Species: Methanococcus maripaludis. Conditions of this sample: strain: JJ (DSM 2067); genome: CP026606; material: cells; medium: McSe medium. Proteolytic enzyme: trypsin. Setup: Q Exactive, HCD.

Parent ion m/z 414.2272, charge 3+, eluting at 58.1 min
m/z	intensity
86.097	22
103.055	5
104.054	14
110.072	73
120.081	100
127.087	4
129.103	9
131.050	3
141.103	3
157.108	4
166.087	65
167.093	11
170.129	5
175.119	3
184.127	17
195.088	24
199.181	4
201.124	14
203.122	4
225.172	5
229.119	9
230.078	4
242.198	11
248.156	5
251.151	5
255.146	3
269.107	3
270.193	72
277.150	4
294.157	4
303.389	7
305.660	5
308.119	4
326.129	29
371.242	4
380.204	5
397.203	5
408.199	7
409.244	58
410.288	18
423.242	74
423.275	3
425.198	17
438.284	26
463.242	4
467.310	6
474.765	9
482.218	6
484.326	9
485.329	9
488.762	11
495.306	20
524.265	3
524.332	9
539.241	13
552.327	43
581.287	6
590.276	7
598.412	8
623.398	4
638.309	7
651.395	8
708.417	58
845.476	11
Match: RLPAGGVGHMVF (very strong)
Modifications: none
Molecular formula: C56H89N17O13S
Calculated monoisotopic mass: 1239.6546 Da
Backbone bonds with an ion: 10 of 11
Observed mass: 1239.660 Da
Peptide ends: one end was not made by the enzyme
What each peak is:
86.097  immonium L/I
104.054  immonium M
110.072  immonium H
120.081  immonium F
127.087  b2-NH3 2+
166.087  y1
167.093  int(GH-CO)
175.119  b3-H2O 2+
184.127  b3 2+
195.088  int(GH)
242.198  a2
248.156  b5 2+
269.107  int(HM)
270.193  b2
294.157  int(VGH)
326.129  int(GHM)
410.288  a4
423.242  b9 2+
425.198  int(VGHM)
438.284  b4
467.310  a5
488.762  b10 2+
495.306  b5
524.332  a6
552.327  b6
590.276  y5
623.398  a7
651.395  b7
708.417  b8
845.476  b9